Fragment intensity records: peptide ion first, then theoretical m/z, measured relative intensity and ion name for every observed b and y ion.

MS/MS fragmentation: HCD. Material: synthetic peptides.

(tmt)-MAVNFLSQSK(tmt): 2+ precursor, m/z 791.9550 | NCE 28
1) 361.211;81 "b1"
2) 376.276;46 "y1"
3) 432.248;80 "b2"
4) 463.308;59 "y2"
5) 531.316;100 "b3"
6) 591.366;35 "y3"
7) 645.359;51 "b4"
8) 678.398;97 "y4"
9) 905.512;54 "b6"
10) 938.551;38 "y6"
11) 992.544;19 "b7"
12) 1052.594;82 "y7"
13) 1120.602;13 "b8"
14) 1151.662;28 "y8"
15) 1222.699;52 "y9"

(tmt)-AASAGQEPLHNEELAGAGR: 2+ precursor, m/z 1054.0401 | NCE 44
1) 175.119;37 "y1"
2) 232.140;11 "y2"
3) 301.207;100 "b1"
4) 303.178;6 "y3"
5) 360.199;16 "y4"
6) 372.244;72 "b2"
7) 431.236;15 "y5"
8) 459.276;58 "b3"
9) 530.314;44 "b4"
10) 544.320;30 "y6"
11) 587.335;40 "b5"
12) 596.320;5 "b10++"
13) 673.363;21 "y7"
14) 715.394;49 "b6"
15) 802.405;11 "y8"
16) 844.436;61 "b7"
17) 916.448;21 "y9"
18) 941.489;11 "b8"
19) 1053.507;13 "y10"
20) 1054.573;25 "b9"
21) 1263.644;31 "y12"

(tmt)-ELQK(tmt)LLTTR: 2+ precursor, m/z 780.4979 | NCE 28
1) 175.119;100 "y1"
2) 276.167;16 "y2"
3) 359.213;93 "b1"
4) 377.214;25 "y3"
5) 472.297;31 "b2"
6) 479.310;43 "b4++"
7) 490.298;16 "y4"
8) 535.852;48 "b5++"
9) 544.853;11 "y7++"
10) 592.394;60 "b6++"
11) 600.355;28 "b3"
12) 601.395;65 "y8++"
13) 603.382;21 "y5"
14) 642.918;36 "b7++"
15) 693.442;27 "b8++"
16) 957.613;26 "b4"
17) 960.640;24 "y6"
18) 1070.697;25 "b5"
19) 1088.699;23 "y7"
20) 1183.781;21 "b6"
21) 1201.783;58 "y8"
22) 1284.829;11 "b7"
23) 1385.877;60 "b8"

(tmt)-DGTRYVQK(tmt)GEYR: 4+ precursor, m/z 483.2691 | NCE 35
1) 175.119;19 "y1"
2) 330.187;15 "b4++"
3) 338.182;72 "y2"
4) 345.197;22 "b1"
5) 402.219;6 "b2"
6) 411.719;3 "b5++"
7) 441.256;11 "y5++"
8) 461.253;2 "b6++"
9) 469.610;7 "b8+++"
10) 488.617;11 "b9+++"
11) 503.266;7 "b3"
12) 505.285;32 "y6++"
13) 524.246;7 "y4"
14) 529.293;53 "y11+++"
15) 531.631;100 "b10+++"
16) 554.819;21 "y7++"
17) 585.986;22 "b11+++"
18) 636.351;23 "y8++"

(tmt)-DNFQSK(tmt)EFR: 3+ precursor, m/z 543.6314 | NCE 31
1) 175.119;12 "y1"
2) 322.187;43 "y2"
3) 345.197;12 "b1"
4) 448.264;1 "y5++"
5) 459.240;11 "b2"
6) 512.293;3 "y6++"
7) 585.827;4 "y7++"
8) 589.832;13 "b6++"
9) 606.308;8 "b3"
10) 642.849;37 "y8++"
11) 654.353;100 "b7++"
12) 727.888;24 "b8++"
13) 734.367;4 "b4"
14) 895.520;1 "y5"

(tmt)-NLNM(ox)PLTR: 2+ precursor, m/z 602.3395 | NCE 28
1) 175.119;100 "y1"
2) 276.167;9 "y2"
3) 344.213;54 "b1"
4) 457.297;26 "b2"
5) 486.303;32 "y4"
6) 571.340;46 "b3"
7) 633.339;4 "y5"
8) 718.376;33 "b4"
9) 747.382;9 "y6"
10) 928.512;11 "b6"
11) 1029.560;12 "b7"

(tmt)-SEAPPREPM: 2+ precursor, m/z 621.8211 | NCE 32
1) 150.058;9 "y1"
2) 247.111;68 "y2"
3) 317.202;35 "b1"
4) 376.154;9 "y3"
5) 434.248;57 "b6++"
6) 446.245;61 "b2"
7) 498.769;100 "b7++"
8) 517.282;95 "b3"
9) 547.296;7 "b8++"
10) 614.335;21 "b4"
11) 629.308;11 "y5"
12) 726.360;60 "y6"
13) 797.397;85 "y7"
14) 926.440;19 "y8"

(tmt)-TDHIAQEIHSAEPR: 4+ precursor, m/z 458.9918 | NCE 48
1) 175.119;24 "y1"
2) 272.172;65 "y2"
3) 292.156;20 "b3++"
4) 331.218;11 "b1"
5) 348.698;6 "b4++"
6) 384.216;6 "b5++"
7) 401.214;1 "y3"
8) 446.245;100 "b2"
9) 448.245;5 "b6++"
10) 472.251;5 "y4"
11) 512.767;1 "b7++"
12) 559.283;17 "y5"
13) 583.304;40 "b3"
14) 696.342;7 "y6"
15) 767.425;3 "b5"
16) 809.426;2 "y7"
17) 938.469;2 "y8"

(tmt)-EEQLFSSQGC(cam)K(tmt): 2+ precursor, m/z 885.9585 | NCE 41
1) 359.213;36 "b1"
2) 376.276;31 "y1"
3) 488.255;82 "b2"
4) 536.306;12 "y2"
5) 593.328;28 "y3"
6) 616.314;100 "b3"
7) 721.386;8 "y4"
8) 729.398;39 "b4"
9) 808.418;14 "y5"
10) 876.466;21 "b5"
11) 895.451;14 "y6"
12) 963.498;8 "b6"
13) 1042.519;8 "y7"
14) 1050.531;3 "b7"
15) 1155.603;4 "y8"

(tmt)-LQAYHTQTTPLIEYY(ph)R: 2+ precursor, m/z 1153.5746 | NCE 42
1) 175.119;33 "y1"
2) 343.254;66 "b1"
3) 418.149;10 "y2"
4) 471.313;100 "b2"
5) 542.350;79 "b3"
6) 581.212;25 "y3"
7) 637.341;4 "b9++"
8) 705.413;52 "b4"
9) 710.255;4 "y4"
10) 823.339;9 "y5"
11) 842.472;19 "b5"
12) 943.520;7 "b6"
13) 1033.475;28 "y7"
14) 1071.578;6 "b7"
15) 1134.523;4 "y8"
16) 1235.571;7 "y9"
17) 1464.677;5 "y11"

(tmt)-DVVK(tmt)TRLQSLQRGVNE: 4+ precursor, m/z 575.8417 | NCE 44
1) 148.060;31 "y1"
2) 262.103;24 "y2"
3) 345.197;100 "b1"
4) 386.585;13 "b6+++"
5) 444.266;72 "b2"
6) 450.800;96 "b4++"
7) 466.966;15 "b8+++"
8) 495.977;31 "b9+++"
9) 501.323;20 "b5++"
10) 533.671;28 "b10+++"
11) 543.334;34 "b3"
12) 574.294;9 "y5"
13) 576.357;84 "b11+++"
14) 579.374;4 "b6++"
15) 586.678;4 "y13+++"
16) 619.700;6 "y14+++"
17) 628.391;11 "b12+++"
18) 635.916;9 "b7++"
19) 647.398;4 "b13+++"
20) 652.723;18 "y15+++"
21) 699.945;7 "b8++"
22) 702.353;13 "y6"
23) 743.461;12 "b9++"
24) 800.003;7 "b10++"
25) 815.437;13 "y7"
26) 864.033;12 "b11++"
27) 902.469;27 "y8"
28) 1030.528;12 "y9"
29) 1143.612;11 "y10"

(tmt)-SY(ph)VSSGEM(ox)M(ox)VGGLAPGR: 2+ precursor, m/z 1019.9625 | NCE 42
1) 175.119;45 "y1"
2) 232.140;4 "y2"
3) 317.202;70 "b1"
4) 329.193;100 "y3"
5) 400.230;35 "y4"
6) 513.314;12 "y5"
7) 560.232;43 "b2"
8) 570.336;20 "y6"
9) 627.357;39 "y7"
10) 659.300;41 "b3"
11) 726.426;29 "y8"
12) 746.332;19 "b4"
13) 833.364;10 "b5"
14) 873.461;6 "y9"
15) 890.386;18 "b6"
16) 1019.428;33 "b7"